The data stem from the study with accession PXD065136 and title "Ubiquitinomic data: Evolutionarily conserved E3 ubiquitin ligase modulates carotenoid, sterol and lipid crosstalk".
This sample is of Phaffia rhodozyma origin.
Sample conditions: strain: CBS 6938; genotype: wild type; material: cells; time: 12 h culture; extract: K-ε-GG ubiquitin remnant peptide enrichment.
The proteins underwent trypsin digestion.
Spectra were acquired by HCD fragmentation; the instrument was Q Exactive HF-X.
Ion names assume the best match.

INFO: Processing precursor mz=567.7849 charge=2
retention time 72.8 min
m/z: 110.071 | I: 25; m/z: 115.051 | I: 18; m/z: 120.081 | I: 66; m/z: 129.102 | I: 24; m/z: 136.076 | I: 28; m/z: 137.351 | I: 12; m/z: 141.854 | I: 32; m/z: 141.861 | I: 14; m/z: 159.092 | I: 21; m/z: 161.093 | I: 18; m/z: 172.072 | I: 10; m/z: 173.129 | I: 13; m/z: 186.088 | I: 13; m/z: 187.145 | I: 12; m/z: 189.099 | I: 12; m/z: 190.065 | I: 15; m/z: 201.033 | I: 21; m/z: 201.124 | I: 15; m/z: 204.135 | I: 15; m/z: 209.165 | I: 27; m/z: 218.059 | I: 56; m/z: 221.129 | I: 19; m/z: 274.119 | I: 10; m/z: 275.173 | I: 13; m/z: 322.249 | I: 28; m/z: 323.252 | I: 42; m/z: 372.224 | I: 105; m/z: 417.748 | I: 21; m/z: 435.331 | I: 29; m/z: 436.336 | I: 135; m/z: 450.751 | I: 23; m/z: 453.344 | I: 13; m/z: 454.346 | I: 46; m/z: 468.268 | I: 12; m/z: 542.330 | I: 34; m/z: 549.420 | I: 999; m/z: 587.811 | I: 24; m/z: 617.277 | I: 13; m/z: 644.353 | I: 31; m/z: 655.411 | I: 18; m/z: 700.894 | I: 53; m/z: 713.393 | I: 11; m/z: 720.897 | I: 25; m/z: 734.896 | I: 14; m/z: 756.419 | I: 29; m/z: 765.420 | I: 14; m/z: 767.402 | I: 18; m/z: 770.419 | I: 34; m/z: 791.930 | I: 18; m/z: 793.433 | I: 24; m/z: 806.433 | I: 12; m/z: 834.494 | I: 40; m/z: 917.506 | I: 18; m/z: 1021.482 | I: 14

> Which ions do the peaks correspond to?
204.135 -> y2, 275.173 -> y3, 372.224 -> y4, 542.330 -> y6, 655.411 -> y7, 917.506 -> y9, 218.059 -> b2, 129.102 -> y1-H2O, 450.751 -> y9-NH3^2, 190.065 -> a2, 120.081 -> imm F

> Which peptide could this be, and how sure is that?
GC(cam)FDIGLPAGK - confident

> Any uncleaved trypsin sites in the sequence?
The peptide contains none.

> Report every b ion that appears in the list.
b2.